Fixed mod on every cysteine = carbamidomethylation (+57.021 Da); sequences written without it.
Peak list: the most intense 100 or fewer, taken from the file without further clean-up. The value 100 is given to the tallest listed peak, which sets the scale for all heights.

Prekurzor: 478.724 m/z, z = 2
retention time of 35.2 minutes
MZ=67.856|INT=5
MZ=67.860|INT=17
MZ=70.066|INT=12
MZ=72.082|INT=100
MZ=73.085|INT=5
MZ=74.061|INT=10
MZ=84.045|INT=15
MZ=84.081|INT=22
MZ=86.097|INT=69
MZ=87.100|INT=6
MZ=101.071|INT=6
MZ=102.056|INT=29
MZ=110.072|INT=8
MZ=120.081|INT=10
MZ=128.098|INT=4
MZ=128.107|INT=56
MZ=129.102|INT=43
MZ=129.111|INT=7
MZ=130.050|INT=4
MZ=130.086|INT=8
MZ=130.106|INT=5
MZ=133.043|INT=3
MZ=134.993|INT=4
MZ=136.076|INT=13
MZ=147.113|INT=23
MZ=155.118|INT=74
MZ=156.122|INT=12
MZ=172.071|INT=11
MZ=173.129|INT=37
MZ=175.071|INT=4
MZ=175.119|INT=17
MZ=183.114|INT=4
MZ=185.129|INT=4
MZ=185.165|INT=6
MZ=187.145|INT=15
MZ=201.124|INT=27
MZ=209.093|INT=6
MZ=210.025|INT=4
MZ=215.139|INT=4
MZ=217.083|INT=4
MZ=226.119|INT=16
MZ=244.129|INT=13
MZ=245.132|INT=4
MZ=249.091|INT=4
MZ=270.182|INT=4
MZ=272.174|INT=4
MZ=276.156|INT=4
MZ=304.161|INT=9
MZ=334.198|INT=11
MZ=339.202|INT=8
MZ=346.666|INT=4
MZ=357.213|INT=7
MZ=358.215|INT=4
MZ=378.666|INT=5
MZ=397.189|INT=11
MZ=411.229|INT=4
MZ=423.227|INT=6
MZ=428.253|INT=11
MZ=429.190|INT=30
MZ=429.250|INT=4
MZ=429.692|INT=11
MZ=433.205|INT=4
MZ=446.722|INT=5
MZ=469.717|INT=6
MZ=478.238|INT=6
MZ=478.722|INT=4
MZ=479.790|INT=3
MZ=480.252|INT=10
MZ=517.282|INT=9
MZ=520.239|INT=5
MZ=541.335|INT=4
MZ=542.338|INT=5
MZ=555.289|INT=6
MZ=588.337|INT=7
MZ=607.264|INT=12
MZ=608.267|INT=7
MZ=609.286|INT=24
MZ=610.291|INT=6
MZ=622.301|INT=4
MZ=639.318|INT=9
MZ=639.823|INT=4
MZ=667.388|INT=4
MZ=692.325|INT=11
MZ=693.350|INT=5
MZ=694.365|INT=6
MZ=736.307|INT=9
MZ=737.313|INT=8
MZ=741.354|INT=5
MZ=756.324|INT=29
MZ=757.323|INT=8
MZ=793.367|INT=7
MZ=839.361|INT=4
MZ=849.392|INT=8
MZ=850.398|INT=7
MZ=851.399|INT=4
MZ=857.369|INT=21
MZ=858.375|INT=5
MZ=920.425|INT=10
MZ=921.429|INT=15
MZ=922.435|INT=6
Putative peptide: VTM(+15.99)ADFEK
Probability correct: 99%
Mods: oxidation on M3 | Molecular formula: C41H65N9O15S | Calculated monoisotopic mass: 955.4321 Da | Backbone bonds with an ion: 6 of 7 | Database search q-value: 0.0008 | Stretches of unproven order: A4-D5
Fragment ions: 72.082 V immonium | 129.102 y1-H2O | 173.129 a2 | 429.190 y7++ | 102.056 E immonium | 756.324 y6 | 201.124 b2 | 609.286 y5 | 147.113 y1 | 84.081 K-NH3 immonium | 857.369 y7 | 84.045 E-H2O immonium | 429.692 y7++ M+1 | 397.189 y7-CH4SO++ | 692.325 y6-CH4SO | 74.061 T immonium | 120.081 F immonium | 757.323 y6 M+1 | 130.086 y1-NH3 | 610.291 y5 M+1 | 423.227 y3 | 469.717 p-H2O++ | 858.375 y7 M+1 | 378.666 y6++ | 520.239 y4-H2O | 73.085 V immonium M+1 | 446.722 p-CH4SO++ | 478.722 p++ | 346.666 y6-CH4SO++ | 276.156 y2 | 839.361 y7-H2O | 183.114 b2-H2O

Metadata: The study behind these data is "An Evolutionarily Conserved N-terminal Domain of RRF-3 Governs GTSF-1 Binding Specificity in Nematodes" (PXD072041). Species listed for the study: Caenorhabditis briggsae and Pristionchus pacificus. Sample conditions: material: whole animals (gravid adults); genotype: wild type; treatment: IgG control (rabbit IgG); time: adult; extract: immunoprecipitation. The sample was digested using trypsin. Instrument used: Q Exactive Plus. Fragmentation used: HCD.